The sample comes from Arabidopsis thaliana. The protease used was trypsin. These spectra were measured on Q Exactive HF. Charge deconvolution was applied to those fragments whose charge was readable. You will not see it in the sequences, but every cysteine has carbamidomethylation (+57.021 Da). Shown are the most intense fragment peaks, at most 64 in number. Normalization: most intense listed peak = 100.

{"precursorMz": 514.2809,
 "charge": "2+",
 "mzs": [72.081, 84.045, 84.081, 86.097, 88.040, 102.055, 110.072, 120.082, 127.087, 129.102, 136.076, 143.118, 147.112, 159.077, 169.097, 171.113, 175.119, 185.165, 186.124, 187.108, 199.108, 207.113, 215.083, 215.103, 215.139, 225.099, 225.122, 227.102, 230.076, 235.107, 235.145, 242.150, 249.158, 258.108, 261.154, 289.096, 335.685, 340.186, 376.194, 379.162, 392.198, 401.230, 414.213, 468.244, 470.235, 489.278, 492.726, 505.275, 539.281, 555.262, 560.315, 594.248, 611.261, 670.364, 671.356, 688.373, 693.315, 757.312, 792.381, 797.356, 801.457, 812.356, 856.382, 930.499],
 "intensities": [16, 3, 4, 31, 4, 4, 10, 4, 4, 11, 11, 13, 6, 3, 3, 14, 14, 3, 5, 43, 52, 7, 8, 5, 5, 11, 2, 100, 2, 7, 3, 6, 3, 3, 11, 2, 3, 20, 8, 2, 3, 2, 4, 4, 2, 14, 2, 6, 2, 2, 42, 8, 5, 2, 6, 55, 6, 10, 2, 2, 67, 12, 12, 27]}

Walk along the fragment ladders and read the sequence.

A neutral mass of 1026.547 Da follows from the precursor at m/z 514.2809 with charge 2+.

Reading from the C-terminal end, the y series starts at water plus a proton (19.018):
y1 175.119: +156.101 = R
y3 376.194: +201.075 = possibly N + S (order not shown)
y4 489.278: +113.084 = L/I
y5 560.315: +71.037 = A
y6 688.373: +128.058 = Q
y7 801.457: +113.084 = L/I
y8 930.499: +129.042 = E
Intact peptide (MH+) less the final y ion: 97.06 = P

For the b series, read from the N-terminus and start from a proton (1.007):
b2 227.102: +226.095 = possibly E + P (order not shown)
b3 340.186: +113.084 = L/I
b4 468.244: +128.058 = Q
b5 539.281: +71.037 = A

The steps fix PELQAL<201.075>R, where a mass stands for residues that they leave open. I and L are not distinguished.

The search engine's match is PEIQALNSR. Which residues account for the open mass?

NS weighs 201.075, for the gap of 201.075.
Total: 1026.546 Da calculated, 1026.547 Da from the precursor.

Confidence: 99%
Peak annotations: 175.12 y(1) +R | 376.19 y(3) +NS | 489.28 y(4) +L | 560.32 y(5) +A | 688.37 y(6) +Q | 801.46 y(7) +I | 401.23 y(7)++ | 930.50 y(8) +E | 227.10 b(2) +PE | 340.19 b(3) +I | 468.24 b(4) +Q | 539.28 b(5) +A | 670.36 y(6)-H2O | 335.69 y(6)-H2O++ | 199.11 a(2) | 505.28 p-H2O++ | 242.15 IQ internal | 84.05 immonium E-H2O | 86.10 immonium L/I | 102.06 immonium E